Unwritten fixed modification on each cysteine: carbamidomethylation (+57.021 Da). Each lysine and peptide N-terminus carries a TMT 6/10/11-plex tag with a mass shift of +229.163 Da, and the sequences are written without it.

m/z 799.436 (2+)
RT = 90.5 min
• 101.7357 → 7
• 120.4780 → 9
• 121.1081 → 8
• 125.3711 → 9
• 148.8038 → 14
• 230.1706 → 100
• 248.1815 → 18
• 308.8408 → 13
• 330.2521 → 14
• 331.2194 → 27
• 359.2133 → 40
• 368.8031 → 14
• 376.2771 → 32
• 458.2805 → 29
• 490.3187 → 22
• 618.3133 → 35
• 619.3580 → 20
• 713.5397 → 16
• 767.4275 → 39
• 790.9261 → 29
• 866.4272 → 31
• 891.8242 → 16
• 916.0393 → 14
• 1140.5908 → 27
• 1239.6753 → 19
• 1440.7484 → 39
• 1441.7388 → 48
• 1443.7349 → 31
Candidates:
1) EVCFTIENK 99%
Mods: only the fixed ones
Molecular formula: C65[13C]8H118N14[15N]2O21S
Share of listed intensity explained: 54%
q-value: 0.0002
Protein: Staphylococcal nuclease domain-containing protein (SND1, A0ABI7WSD9)
Protein positions: 94-102
Observed mass: 1596.857 Da
Stretches of unproven order: F4-T5
Identified fragments: 230.1706 cleaved tag, 331.2194 a1, 359.2133 b1, 376.2771 y1, 458.2805 b2, 490.3187 y2, 618.3133 b3, 619.3580 y3, 790.9261 prec-NH3(2+), 866.4272 b5, 1140.5908 y7

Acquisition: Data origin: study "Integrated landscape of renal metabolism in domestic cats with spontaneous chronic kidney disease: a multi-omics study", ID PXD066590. The sample analysed here came from Felis catus. Conditions of this sample: material: kidney medulla. Proteins were digested with trypsin. For these measurements the instrument was Orbitrap Fusion Lumos.